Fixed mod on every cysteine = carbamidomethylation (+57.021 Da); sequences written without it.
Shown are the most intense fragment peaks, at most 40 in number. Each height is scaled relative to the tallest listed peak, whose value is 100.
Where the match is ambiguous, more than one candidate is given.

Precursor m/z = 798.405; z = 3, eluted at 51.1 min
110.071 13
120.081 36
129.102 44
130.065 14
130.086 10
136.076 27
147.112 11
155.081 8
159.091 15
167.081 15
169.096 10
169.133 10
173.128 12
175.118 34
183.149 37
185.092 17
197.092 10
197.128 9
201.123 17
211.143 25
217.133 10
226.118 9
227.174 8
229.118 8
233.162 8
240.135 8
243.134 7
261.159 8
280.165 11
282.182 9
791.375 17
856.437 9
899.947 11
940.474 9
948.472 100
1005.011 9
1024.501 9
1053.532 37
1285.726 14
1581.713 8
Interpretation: WTPLPSLPGYTRSEFAACALR (confidence 0.90)
PTMs: only the fixed ones
Monoisotopic mass: 2392.1998 Da
Cleavages seen: 7 of 20
Precursor neutral mass: 2392.193 Da
Order not fixed by the main ion series: W1-T2, L7-R12, S13-L20
Interpreted peaks:
120.081	immonium F
136.076	immonium Y
155.081	internal-PG
159.091	immonium W
167.081	internal-PS-H2O
173.128	internal-SL-CO
175.118	y1
183.149	internal-PL-CO
185.092	internal-PS
201.123	internal-SL
211.143	internal-PL
791.375	y7-NH3
856.437	y15 2+
899.947	y16 2+
948.472	y17 2+
1005.011	y18 2+
1024.501	y9
1053.532	y19 2+

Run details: Experimental condition: run type: standard. MS2 fragmentation method: HCD. Origin: chemical peptide synthesis.